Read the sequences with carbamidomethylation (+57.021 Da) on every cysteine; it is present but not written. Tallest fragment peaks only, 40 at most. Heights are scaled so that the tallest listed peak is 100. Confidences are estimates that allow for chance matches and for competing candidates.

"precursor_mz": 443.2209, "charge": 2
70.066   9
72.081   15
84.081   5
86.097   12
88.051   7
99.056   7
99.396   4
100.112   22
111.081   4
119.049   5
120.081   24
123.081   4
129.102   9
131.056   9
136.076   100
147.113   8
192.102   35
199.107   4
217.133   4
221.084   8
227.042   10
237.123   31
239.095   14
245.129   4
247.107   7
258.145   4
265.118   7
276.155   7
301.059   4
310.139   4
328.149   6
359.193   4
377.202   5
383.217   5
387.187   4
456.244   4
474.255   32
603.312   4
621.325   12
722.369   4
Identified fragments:
136.076 → immonium Y
474.255 → y4
237.123 → a2
120.081 → immonium F
621.325 → y5
129.102 → y1-H2O
70.066 → immonium P
147.113 → y1
247.107 → b2-H2O
265.118 → b2
276.155 → y2
328.149 → internal PTE
377.202 → y3
84.081 → immonium K-NH3
258.145 → y2-H2O
722.369 → y6
217.133 → internal FP-CO
359.193 → y3-H2O
245.129 → internal FP
310.139 → internal PTE-H2O
456.244 → y4-H2O
199.107 → internal PT
603.312 → y5-H2O
Peptide: YTFPTEK (high)
Mods: none
Theoretical neutral mass: 884.4280 Da
Error: -0.8 ppm
Bonds covered: 6 of 6
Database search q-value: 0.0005
From protein: Guanine deaminase (Gda, Q9WTT6)
Observed mass: 884.427 Da

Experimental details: The biological material was derived from Rattus norvegicus. Sample details: strain: Wistar; material: cerebrospinal fluid extracellular vesicles; extract: size-exclusion EV isolation, RIPA lysis, tryptic digest. The proteins were cleaved with trypsin. Measured on Q Exactive HF-X.